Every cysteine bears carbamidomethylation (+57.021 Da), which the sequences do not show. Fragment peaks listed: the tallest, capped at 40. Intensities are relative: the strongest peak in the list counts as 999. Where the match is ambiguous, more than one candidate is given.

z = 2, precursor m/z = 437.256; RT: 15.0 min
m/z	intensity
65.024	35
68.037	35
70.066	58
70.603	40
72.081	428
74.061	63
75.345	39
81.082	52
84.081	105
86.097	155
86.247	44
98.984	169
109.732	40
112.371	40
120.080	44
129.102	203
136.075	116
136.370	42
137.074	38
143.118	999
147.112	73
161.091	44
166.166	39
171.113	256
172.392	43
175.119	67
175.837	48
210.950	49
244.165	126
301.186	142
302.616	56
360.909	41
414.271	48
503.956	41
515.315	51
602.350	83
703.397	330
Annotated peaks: 147.112 [y1 +K] | 244.165 [y2 +P] | 301.186 [y3 +G] | 414.271 [y4 +L] | 515.315 [y5 +T] | 602.350 [y6 +S] | 703.397 [y7 +T] | 171.113 [b2 +AV] | 129.102 [y1-18] | 143.118 [a2] | 70.066 [immonium P] | 72.081 [immonium V] | 74.061 [immonium T] | 84.081 [immonium K-17] | 86.097 [immonium L/I]
First choice: AVTSTLGPK 99%
Mods: none | Chemical formula: C38H68N10O13 | Monoisotopic mass: 872.4967 Da | Explained intensity: 73% | Bond coverage: 7 of 8 | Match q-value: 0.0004 | Organism: Aspergillus brasiliensis | Observed mass: 872.497 Da | Residues the ladder does not order: A1-V2

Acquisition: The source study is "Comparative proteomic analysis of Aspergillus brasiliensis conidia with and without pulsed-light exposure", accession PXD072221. The biological source of the sample is Aspergillus brasiliensis CBS 101740. Recorded for this sample: strain: CBS 101740; material: conidia; treatment: pulsed light; dose: 1.24 J/cm2. Enzyme: trypsin. The peptides were measured on Q Exactive HF.